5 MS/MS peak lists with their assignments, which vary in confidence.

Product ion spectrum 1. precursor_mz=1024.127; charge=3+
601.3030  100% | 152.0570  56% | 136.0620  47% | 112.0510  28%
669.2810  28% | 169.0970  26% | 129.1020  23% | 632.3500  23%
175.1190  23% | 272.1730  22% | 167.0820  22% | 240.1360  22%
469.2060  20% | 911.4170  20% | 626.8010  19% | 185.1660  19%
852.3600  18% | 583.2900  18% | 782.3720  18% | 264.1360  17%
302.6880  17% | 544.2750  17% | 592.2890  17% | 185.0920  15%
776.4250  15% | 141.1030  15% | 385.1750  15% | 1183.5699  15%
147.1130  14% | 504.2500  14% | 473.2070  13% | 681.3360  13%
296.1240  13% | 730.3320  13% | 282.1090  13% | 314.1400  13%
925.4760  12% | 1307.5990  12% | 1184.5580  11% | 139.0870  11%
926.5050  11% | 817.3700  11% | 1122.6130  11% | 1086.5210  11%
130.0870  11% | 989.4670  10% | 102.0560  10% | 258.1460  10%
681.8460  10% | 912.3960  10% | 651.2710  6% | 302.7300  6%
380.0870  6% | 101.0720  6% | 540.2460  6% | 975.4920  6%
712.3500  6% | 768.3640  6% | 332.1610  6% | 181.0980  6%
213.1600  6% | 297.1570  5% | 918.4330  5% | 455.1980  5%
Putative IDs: {"VIPAAGGDAEIEPSEAPDS[Phospho]PPATSEPPMEK as its M+1 isotope": 0.85, "another sequence or form": 0.15}
Marked peaks:
601.3030  100% y5 | 152.0570  56% unknown | 136.0620  47% unknown | 112.0510  28% unknown
669.2810  28% unknown | 169.0970  26% unknown | 129.1020  23% y1-H2O | 632.3500  23% unknown
175.1190  23% unknown | 272.1730  22% unknown | 167.0820  22% unknown | 240.1360  22% int PAA
469.2060  20% int PAAGGD | 911.4170  20% unknown | 626.8010  19% y12-H3PO4^2 | 185.1660  19% a2
852.3600  18% unknown | 583.2900  18% y5-H2O | 782.3720  18% unknown | 264.1360  17% unknown
302.6880  17% unknown | 544.2750  17% unknown | 592.2890  17% y11^2 | 185.0920  15% unknown
776.4250  15% unknown | 141.1030  15% unknown | 385.1750  15% int PSEA | 1183.5699  15% y11
147.1130  14% y1 | 504.2500  14% y4 | 473.2070  13% unknown | 681.3360  13% unknown
296.1240  13% unknown | 730.3320  13% unknown | 282.1090  13% unknown | 314.1400  13% unknown
925.4760  12% unknown | 1307.5990  12% unknown | 1184.5580  11% unknown | 139.0870  11% unknown
926.5050  11% unknown | 817.3700  11% y7 | 1122.6130  11% unknown | 1086.5210  11% y10
130.0870  11% y1-NH3 | 989.4670  10% y9 | 102.0560  10% E immonium | 258.1460  10% y2-H2O
681.8460  10% unknown | 912.3960  10% unknown | 651.2710  6% unknown | 302.7300  6% unknown
380.0870  6% int PDS[Phospho] | 101.0720  6% unknown | 540.2460  6% unknown | 975.4920  6% unknown
712.3500  6% unknown | 768.3640  6% y15-H3PO4^2 | 332.1610  6% unknown | 181.0980  6% unknown
213.1600  6% b2 | 297.1570  5% int PAAG | 918.4330  5% y8 | 455.1980  5% int EPPM

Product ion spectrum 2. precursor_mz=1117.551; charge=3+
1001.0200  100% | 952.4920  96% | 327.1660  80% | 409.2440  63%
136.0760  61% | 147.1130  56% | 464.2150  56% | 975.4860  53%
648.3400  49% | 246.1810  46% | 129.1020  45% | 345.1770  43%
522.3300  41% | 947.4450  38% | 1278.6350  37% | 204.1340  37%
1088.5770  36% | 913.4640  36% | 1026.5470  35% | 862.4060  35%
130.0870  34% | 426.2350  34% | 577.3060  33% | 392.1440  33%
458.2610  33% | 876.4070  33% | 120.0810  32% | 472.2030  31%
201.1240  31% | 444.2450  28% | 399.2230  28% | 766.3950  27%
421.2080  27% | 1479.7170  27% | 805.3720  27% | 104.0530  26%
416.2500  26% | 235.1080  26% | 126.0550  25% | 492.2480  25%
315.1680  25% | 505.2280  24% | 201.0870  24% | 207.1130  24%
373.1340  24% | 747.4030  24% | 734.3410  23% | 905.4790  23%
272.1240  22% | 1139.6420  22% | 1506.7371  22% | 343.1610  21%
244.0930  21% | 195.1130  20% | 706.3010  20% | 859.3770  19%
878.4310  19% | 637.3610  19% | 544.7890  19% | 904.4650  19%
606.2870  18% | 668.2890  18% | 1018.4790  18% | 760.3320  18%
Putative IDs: {"AYVNEEVAAAEAMPPPEANQQILFEDIYVK as its M+1 isotope": 0.99}
Marked peaks:
1001.0200  100% y17^2 | 952.4920  96% y16^2 | 327.1660  80% unknown | 409.2440  63% y3
136.0760  61% Y immonium | 147.1130  56% y1 | 464.2150  56% unknown | 975.4860  53% unknown
648.3400  49% unknown | 246.1810  46% y2 | 129.1020  45% y1-H2O | 345.1770  43% unknown
522.3300  41% y4 | 947.4450  38% b9 | 1278.6350  37% unknown | 204.1340  37% unknown
1088.5770  36% unknown | 913.4640  36% y7 | 1026.5470  35% y8 | 862.4060  35% unknown
130.0870  34% y1-NH3 | 426.2350  34% unknown | 577.3060  33% unknown | 392.1440  33% int FED
458.2610  33% unknown | 876.4070  33% b8 | 120.0810  32% F immonium | 472.2030  31% int VNEE
201.1240  31% unknown | 444.2450  28% unknown | 399.2230  28% unknown | 766.3950  27% y6
421.2080  27% int PPPE | 1479.7170  27% unknown | 805.3720  27% b7 | 104.0530  26% M immonium
416.2500  26% unknown | 235.1080  26% b2 | 126.0550  25% unknown | 492.2480  25% int PPPEA
315.1680  25% unknown | 505.2280  24% int LFED | 201.0870  24% int AE | 207.1130  24% a2
373.1340  24% int NEE | 747.4030  24% unknown | 734.3410  23% unknown | 905.4790  23% unknown
272.1240  22% int AAE | 1139.6420  22% y9 | 1506.7371  22% unknown | 343.1610  21% int VNE
244.0930  21% int NE | 195.1130  20% int PP | 706.3010  20% b6 | 859.3770  19% b8-NH3
878.4310  19% unknown | 637.3610  19% y5 | 544.7890  19% unknown | 904.4650  19% unknown
606.2870  18% int PPPEAN | 668.2890  18% unknown | 1018.4790  18% b10 | 760.3320  18% unknown

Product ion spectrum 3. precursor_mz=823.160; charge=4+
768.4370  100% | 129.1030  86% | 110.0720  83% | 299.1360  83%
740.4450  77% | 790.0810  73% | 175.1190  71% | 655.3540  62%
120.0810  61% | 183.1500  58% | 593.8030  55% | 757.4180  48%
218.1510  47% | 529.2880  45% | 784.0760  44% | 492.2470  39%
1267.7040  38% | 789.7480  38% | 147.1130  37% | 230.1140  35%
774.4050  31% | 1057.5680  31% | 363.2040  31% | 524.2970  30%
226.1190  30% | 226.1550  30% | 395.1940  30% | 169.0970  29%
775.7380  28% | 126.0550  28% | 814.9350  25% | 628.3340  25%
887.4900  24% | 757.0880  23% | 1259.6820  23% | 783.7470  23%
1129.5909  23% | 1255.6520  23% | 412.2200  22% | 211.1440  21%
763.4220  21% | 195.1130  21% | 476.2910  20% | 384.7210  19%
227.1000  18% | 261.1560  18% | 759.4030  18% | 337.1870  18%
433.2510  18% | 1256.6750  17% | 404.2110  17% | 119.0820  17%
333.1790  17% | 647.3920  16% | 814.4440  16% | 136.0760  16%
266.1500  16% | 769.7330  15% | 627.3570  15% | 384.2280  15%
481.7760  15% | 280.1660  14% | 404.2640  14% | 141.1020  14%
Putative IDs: {"SRPVSQLPPPAEPISSSGFPS[Phospho]PATTHAHLNK as its M+2 isotope": 0.70, "SRPVSQLPPPAEPISSSGFPSPAT[Phospho]THAHLNK as its M+2 isotope": 0.10, "SRPVSQLPPPAEPISSSGFPSPATT[Phospho]HAHLNK as its M+2 isotope": 0.10}
Marked peaks, assuming the first:
768.4370  100% b7 | 129.1030  86% y1-H2O | 110.0720  83% H immonium | 299.1360  83% unknown
740.4450  77% a7 | 790.0810  73% unknown | 175.1190  71% unknown | 655.3540  62% b6
120.0810  61% F immonium | 183.1500  58% unknown | 593.8030  55% unknown | 757.4180  48% unknown
218.1510  47% unknown | 529.2880  45% unknown | 784.0760  44% unknown | 492.2470  39% int PPPAE
1267.7040  38% unknown | 789.7480  38% unknown | 147.1130  37% y1 | 230.1140  35% unknown
774.4050  31% unknown | 1057.5680  31% unknown | 363.2040  31% int PPPA | 524.2970  30% unknown
226.1190  30% unknown | 226.1550  30% unknown | 395.1940  30% int PPAE | 169.0970  29% unknown
775.7380  28% unknown | 126.0550  28% unknown | 814.9350  25% unknown | 628.3340  25% y12-H3PO4^2
887.4900  24% unknown | 757.0880  23% unknown | 1259.6820  23% b12 | 783.7470  23% unknown
1129.5909  23% unknown | 1255.6520  23% y12-H3PO4 | 412.2200  22% int PVSQ | 211.1440  21% unknown
763.4220  21% unknown | 195.1130  21% unknown | 476.2910  20% unknown | 384.7210  19% b7^2
227.1000  18% unknown | 261.1560  18% y2 | 759.4030  18% unknown | 337.1870  18% unknown
433.2510  18% b8^2 | 1256.6750  17% unknown | 404.2110  17% unknown | 119.0820  17% unknown
333.1790  17% unknown | 647.3920  16% unknown | 814.4440  16% unknown | 136.0760  16% unknown
266.1500  16% int PPA | 769.7330  15% unknown | 627.3570  15% a6 | 384.2280  15% unknown
481.7760  15% b9^2 | 280.1660  14% unknown | 404.2640  14% unknown | 141.1020  14% unknown

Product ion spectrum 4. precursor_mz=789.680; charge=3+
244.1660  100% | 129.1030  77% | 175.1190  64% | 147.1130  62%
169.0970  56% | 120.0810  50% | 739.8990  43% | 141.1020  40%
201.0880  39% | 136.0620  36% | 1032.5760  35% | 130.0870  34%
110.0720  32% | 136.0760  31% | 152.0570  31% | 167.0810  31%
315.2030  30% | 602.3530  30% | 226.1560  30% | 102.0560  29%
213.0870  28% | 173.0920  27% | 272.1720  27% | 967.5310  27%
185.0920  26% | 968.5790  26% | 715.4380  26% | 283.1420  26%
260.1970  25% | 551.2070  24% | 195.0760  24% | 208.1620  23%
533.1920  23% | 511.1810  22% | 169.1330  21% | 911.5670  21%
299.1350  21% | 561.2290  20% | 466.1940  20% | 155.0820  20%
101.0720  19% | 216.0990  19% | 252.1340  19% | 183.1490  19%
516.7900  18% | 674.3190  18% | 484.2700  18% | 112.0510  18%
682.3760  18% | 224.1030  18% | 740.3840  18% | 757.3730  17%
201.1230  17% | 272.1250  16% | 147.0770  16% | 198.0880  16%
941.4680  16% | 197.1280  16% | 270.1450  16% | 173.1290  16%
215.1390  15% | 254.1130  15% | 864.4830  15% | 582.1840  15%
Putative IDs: {"AST[Phospho]S[Phospho]PATTN[Deamidated]GDVAPANYDLVLK as its M+1 isotope": 0.30, "ASTS[Phospho]PATT[Phospho]NGDVAPANYDLVLK as its M+2 isotope": 0.05, "ASTS[Phospho]PAT[Phospho]TNGDVAPANYDLVLK as its M+2 isotope": 0.05, "AS[Phospho]TS[Phospho]PATTNGDVAPANYDLVLK as its M+2 isotope": 0.05, "another sequence or form": 0.55}
Marked peaks, assuming the first:
244.1660  100% unknown | 129.1030  77% y1-H2O | 175.1190  64% unknown | 147.1130  62% y1
169.0970  56% unknown | 120.0810  50% unknown | 739.8990  43% unknown | 141.1020  40% unknown
201.0880  39% unknown | 136.0620  36% unknown | 1032.5760  35% y9 | 130.0870  34% y1-NH3
110.0720  32% unknown | 136.0760  31% Y immonium | 152.0570  31% unknown | 167.0810  31% unknown
315.2030  30% unknown | 602.3530  30% unknown | 226.1560  30% unknown | 102.0560  29% unknown
213.0870  28% unknown | 173.0920  27% unknown | 272.1720  27% unknown | 967.5310  27% unknown
185.0920  26% unknown | 968.5790  26% unknown | 715.4380  26% unknown | 283.1420  26% unknown
260.1970  25% y2 | 551.2070  24% unknown | 195.0760  24% unknown | 208.1620  23% unknown
533.1920  23% unknown | 511.1810  22% unknown | 169.1330  21% unknown | 911.5670  21% unknown
299.1350  21% unknown | 561.2290  20% unknown | 466.1940  20% unknown | 155.0820  20% unknown
101.0720  19% unknown | 216.0990  19% unknown | 252.1340  19% unknown | 183.1490  19% unknown
516.7900  18% y9^2 | 674.3190  18% unknown | 484.2700  18% unknown | 112.0510  18% unknown
682.3760  18% unknown | 224.1030  18% unknown | 740.3840  18% unknown | 757.3730  17% unknown
201.1230  17% unknown | 272.1250  16% unknown | 147.0770  16% unknown | 198.0880  16% unknown
941.4680  16% unknown | 197.1280  16% unknown | 270.1450  16% unknown | 173.1290  16% unknown
215.1390  15% unknown | 254.1130  15% unknown | 864.4830  15% y7 | 582.1840  15% unknown

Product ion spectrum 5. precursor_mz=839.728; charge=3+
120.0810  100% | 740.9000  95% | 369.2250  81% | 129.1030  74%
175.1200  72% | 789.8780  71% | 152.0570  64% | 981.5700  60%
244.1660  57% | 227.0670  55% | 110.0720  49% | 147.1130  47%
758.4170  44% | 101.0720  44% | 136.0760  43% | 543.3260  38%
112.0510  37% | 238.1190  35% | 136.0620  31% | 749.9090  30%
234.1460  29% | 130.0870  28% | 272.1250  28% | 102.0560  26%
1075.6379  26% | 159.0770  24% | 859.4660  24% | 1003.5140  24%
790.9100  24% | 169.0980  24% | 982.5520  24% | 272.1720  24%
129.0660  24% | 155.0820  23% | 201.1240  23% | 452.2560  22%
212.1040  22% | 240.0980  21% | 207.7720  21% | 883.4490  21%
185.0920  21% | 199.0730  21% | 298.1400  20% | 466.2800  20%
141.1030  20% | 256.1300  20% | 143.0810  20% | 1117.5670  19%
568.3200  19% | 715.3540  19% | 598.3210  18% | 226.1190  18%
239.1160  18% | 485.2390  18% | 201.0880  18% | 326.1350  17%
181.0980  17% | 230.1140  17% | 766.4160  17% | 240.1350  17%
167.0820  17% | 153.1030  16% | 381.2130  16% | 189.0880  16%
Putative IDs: {"STTGASTTLIGT[Phospho]PMNGSTGGTPSLAR as its M+1 isotope": 0.30, "STTGAS[Phospho]TTLIGTPMNGSTGGTPSLAR as its M+1 isotope": 0.25, "STTGAST[Phospho]TLIGTPMNGSTGGTPSLAR as its M+1 isotope": 0.10, "STTGASTT[Phospho]LIGTPMNGSTGGTPSLAR as its M+1 isotope": 0.10, "another sequence or form": 0.25}
Marked peaks, assuming the first:
120.0810  100% unknown | 740.9000  95% unknown | 369.2250  81% unknown | 129.1030  74% unknown
175.1200  72% y1 | 789.8780  71% unknown | 152.0570  64% unknown | 981.5700  60% unknown
244.1660  57% unknown | 227.0670  55% unknown | 110.0720  49% unknown | 147.1130  47% unknown
758.4170  44% y8 | 101.0720  44% unknown | 136.0760  43% unknown | 543.3260  38% y5
112.0510  37% unknown | 238.1190  35% unknown | 136.0620  31% unknown | 749.9090  30% unknown
234.1460  29% unknown | 130.0870  28% unknown | 272.1250  28% b3-H2O | 102.0560  26% unknown
1075.6379  26% unknown | 159.0770  24% unknown | 859.4660  24% y9 | 1003.5140  24% y11
790.9100  24% unknown | 169.0980  24% unknown | 982.5520  24% unknown | 272.1720  24% unknown
129.0660  24% unknown | 155.0820  23% unknown | 201.1240  23% unknown | 452.2560  22% unknown
212.1040  22% unknown | 240.0980  21% unknown | 207.7720  21% unknown | 883.4490  21% unknown
185.0920  21% unknown | 199.0730  21% unknown | 298.1400  20% unknown | 466.2800  20% unknown
141.1030  20% unknown | 256.1300  20% unknown | 143.0810  20% unknown | 1117.5670  19% y12
568.3200  19% unknown | 715.3540  19% unknown | 598.3210  18% unknown | 226.1190  18% unknown
239.1160  18% unknown | 485.2390  18% unknown | 201.0880  18% unknown | 326.1350  17% unknown
181.0980  17% unknown | 230.1140  17% unknown | 766.4160  17% unknown | 240.1350  17% unknown
167.0820  17% unknown | 153.1030  16% unknown | 381.2130  16% unknown | 189.0880  16% b2

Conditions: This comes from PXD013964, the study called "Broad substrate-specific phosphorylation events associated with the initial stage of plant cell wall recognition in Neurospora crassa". The sample is from Neurospora crassa. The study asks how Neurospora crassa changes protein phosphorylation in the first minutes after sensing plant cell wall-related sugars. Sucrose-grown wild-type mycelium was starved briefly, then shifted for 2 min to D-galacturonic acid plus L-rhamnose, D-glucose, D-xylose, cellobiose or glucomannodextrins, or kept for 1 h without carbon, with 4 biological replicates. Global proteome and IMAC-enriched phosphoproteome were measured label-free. Protease for the digest: trypsin. The mass spectrometer used for acquisition was Q Exactive.